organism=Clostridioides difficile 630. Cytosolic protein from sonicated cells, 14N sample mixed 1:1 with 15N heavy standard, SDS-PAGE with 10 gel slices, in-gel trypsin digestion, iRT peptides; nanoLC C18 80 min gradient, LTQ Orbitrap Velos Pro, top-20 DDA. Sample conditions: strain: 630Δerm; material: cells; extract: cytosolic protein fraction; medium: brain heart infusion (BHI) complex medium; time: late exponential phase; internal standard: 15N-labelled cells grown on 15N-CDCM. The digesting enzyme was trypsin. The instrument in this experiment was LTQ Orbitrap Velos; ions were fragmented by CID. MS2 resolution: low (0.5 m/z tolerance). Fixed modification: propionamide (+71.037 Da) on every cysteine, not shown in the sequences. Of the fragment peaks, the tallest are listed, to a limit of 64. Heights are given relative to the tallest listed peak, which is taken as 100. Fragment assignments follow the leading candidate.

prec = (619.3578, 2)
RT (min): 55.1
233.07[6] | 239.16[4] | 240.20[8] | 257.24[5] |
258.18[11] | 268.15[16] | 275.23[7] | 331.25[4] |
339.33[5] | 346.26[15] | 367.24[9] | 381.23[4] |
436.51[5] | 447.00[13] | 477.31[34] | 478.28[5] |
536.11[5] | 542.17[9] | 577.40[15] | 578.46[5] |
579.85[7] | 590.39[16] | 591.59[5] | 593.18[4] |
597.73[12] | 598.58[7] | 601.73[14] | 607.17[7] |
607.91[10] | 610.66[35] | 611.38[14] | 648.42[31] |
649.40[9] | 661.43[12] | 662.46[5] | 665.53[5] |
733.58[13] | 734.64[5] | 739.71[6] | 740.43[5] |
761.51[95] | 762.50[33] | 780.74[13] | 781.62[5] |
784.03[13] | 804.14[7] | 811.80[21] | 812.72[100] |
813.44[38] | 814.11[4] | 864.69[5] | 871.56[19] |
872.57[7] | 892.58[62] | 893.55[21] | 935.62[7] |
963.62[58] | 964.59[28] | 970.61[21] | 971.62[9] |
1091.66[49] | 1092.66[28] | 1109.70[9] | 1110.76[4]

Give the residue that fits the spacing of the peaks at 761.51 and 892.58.
Observed 131.07, residue mass 131.04, matched to methionine (M).

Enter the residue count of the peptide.
Length: 11 residues.

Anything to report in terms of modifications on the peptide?
Yes, this peptide carries cyclisation to pyroglutamate on the N-terminus.

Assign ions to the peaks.
- 275.23: y2
- 346.26: y3
- 477.31: y4
- 590.39: y5
- 661.43: y6
- 331.25: y6²⁺
- 871.56: y8
- 970.61: y9
- 268.15: b2
- 367.24: b3
- 577.40: b5
- 648.42: b6
- 761.51: b7
- 892.58: b8
- 447.00: b8²⁺
- 963.62: b9
- 1091.66: b10
- 257.24: y2-H2O
- 258.18: y2-NH3
- 1109.70: y10-NH3
- 240.20: a2
- 339.33: a3
- 935.62: a9
- 610.66: parent-H2O²⁺
- 478.28: y4 13C
- 578.46: b5 13C
- 591.59: y5 13C
- 649.40: b6 13C
- 662.46: y6 13C
- 762.50: b7 13C
- 872.57: y8 13C
- 893.55: b8 13C
- 964.59: b9 13C
- 971.62: y9 13C
- 1092.66: b10 13C
- 1110.76: y10-NH3 13C

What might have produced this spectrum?
  (-17.03)-QRVPLAIMAQK [99%]